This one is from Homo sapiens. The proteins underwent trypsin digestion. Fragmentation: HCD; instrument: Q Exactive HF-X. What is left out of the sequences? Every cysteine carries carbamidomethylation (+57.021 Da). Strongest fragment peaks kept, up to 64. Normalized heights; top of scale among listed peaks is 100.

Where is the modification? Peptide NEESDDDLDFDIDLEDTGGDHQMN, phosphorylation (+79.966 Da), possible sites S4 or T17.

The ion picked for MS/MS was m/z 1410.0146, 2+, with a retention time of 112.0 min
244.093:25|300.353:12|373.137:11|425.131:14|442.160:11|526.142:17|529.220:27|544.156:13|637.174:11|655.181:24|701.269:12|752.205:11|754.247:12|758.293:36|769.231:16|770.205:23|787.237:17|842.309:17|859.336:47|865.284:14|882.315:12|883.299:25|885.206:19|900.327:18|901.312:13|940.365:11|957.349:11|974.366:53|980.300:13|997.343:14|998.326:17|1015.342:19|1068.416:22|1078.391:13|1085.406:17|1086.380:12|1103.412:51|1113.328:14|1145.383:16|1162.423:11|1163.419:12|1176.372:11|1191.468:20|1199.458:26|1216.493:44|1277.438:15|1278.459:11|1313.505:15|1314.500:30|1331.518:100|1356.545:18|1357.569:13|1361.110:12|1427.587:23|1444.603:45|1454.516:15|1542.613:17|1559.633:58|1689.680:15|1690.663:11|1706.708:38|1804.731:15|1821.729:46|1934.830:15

A fit to y9 at 974.366, y12 at 1331.518 and y14 at 1559.633 is obtained with S4 and not with T17. It is on S4, making the peptide NEES[+79.9663]DDDLDFDIDLEDTGGDHQMN.

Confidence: 99%
Peak identities: 529.220 -> y4 | 701.269 -> y6 | 758.293 -> y7 | 859.336 -> y8 | 974.366 -> y9 | 1103.412 -> y10 | 1216.493 -> y11 | 1331.518 -> y12 | 1444.603 -> y13 | 1559.633 -> y14 | 1706.708 -> y15 | 1821.729 -> y16 | 244.093 -> b2 | 373.137 -> b3 | 1113.328 -> b9 | 1278.459 -> b22(2+) | 842.309 -> y8-NH3 | 1085.406 -> y10-H2O | 1086.380 -> y10-NH3 | 1199.458 -> y11-NH3 | 1313.505 -> y12-H2O | 1314.500 -> y12-NH3 | 1427.587 -> y13-NH3 | 1542.613 -> y14-NH3 | 1689.680 -> y15-NH3 | 442.160 -> b4-H3PO4 | 787.237 -> b7-H3PO4 | 900.327 -> b8-H3PO4 | 1015.342 -> b9-H3PO4 | 1162.423 -> b10-H3PO4 | 1277.438 -> b11-H3PO4 | 1163.419 -> b10-H3PO4 13C